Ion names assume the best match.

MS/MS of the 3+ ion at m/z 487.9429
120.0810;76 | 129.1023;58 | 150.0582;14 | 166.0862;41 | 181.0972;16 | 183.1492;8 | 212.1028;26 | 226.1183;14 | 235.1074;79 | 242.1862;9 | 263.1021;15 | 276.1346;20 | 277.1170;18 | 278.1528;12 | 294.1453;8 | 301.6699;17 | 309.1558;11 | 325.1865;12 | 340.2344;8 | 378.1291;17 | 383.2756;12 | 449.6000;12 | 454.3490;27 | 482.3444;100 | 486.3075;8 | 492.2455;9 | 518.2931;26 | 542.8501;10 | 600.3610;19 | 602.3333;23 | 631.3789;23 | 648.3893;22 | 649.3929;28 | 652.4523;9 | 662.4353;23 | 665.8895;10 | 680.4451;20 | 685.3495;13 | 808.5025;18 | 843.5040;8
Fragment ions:
120.08: immonium F
150.06: y1+
235.11: a2+
263.10: b2+
278.15: y2+
301.67: y5++
325.19: LPN internal
378.13: b3+
449.60: y11+++
486.31: y8++
542.85: y9++
600.36: y10++
602.33: y5+
843.50: y7+
Top hit: DFDLKKLPNIKM
Est. probability: 99%
Formula: C67H112N16O18S
Calculated monoisotopic mass: 1460.8061 Da
Intensity explained: 36%
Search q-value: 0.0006
Source protein: Translation machinery-associated protein 16 (TMA16, Q96EY4)
Taxon: Homo sapiens
Precursor neutral mass: 1460.807 Da
Specificity: one end was not made by the enzyme
Residues whose order the peaks leave open: K6-L7, P8-I10

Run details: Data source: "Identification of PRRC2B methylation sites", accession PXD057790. Organism: Homo sapiens. Anti-HA immunoprecipitation from HEK 293T cells; S-trap digestion with chymotrypsin, reduction and alkylation, Oasis HLB cleanup; nanoAcquity nanoLC on Q Exactive Plus, DDA Top10; Proteome Discoverer search for arginine methylation. Experimental condition: strain: HEK 293T; extract: chymotrypsin digest. Cleavage enzyme: chymotrypsin. The spectra were recorded with HCD fragmentation.